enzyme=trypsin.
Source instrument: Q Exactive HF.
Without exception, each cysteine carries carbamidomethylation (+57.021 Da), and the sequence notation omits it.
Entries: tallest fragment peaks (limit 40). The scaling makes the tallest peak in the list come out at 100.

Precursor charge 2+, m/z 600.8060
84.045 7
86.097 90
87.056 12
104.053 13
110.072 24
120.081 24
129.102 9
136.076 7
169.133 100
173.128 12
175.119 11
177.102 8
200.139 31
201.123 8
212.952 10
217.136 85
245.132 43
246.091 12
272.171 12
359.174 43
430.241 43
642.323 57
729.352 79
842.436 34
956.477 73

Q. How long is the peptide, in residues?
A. The peptide is 11 residues long.

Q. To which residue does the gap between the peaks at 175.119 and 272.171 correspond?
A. That is a gap of 97.052, so it matches proline (P) (residue mass 97.053).

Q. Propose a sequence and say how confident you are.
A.
- LMNLSPDTGPR, 0.99

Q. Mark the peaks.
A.
175.119 → y1
272.171 → y2
430.241 → y4
642.323 → y6
729.352 → y7
842.436 → y8
956.477 → y9
245.132 → b2
359.174 → b3
217.136 → a2
173.128 → int LS-CO
201.123 → int LS
246.091 → int MN
86.097 → L/I immonium
87.056 → N immonium
104.053 → M immonium

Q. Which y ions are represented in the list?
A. y1, y2, y4, y6, y7, y8 and y9.